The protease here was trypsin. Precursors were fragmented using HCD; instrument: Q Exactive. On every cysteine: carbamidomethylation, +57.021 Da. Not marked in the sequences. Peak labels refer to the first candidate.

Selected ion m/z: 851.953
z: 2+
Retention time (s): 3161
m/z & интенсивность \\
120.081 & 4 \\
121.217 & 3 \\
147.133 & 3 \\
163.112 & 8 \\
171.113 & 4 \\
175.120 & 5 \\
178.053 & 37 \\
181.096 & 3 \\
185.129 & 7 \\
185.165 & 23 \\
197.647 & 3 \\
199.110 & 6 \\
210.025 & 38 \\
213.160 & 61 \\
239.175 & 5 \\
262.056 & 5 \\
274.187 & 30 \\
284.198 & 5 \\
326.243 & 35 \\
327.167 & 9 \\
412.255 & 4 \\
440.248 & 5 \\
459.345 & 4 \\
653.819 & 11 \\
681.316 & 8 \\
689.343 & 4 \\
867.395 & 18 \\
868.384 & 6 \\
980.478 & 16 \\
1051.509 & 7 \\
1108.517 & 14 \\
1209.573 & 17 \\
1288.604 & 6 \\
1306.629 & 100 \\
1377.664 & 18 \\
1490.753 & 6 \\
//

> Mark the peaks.
175.120 [y1]; 274.187 [y2]; 681.316 [y5]; 867.395 [y7]; 980.478 [y8]; 1051.509 [y9]; 1108.517 [y10]; 1209.573 [y11]; 1306.629 [y12]; 653.819 [y12^2]; 1377.664 [y13]; 689.343 [y13^2]; 1490.753 [y14]; 213.160 [b2]; 326.243 [b3]; 1288.604 [y12-H2O]; 185.165 [a2]; 171.113 [internal-LG]; 181.096 [internal-PT-H2O]; 185.129 [internal-LA]; 199.110 [internal-PT]; 284.198 [internal-VLA]; 327.167 [internal-APTG]; 440.248 [internal-PTGAL]

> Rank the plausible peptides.
LVLAPTGALGEYEDVR
Est. probability: 0.99

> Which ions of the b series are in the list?
b2 and b3.

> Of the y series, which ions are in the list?
y1, y2, y5, y7, y8, y9, y10, y11, y12, y13 and y14.

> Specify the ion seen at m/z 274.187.
For m/z 274.187, the assignment is y2: the last 2 residues (VR), charge 1+.

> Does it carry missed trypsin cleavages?
Count: 0.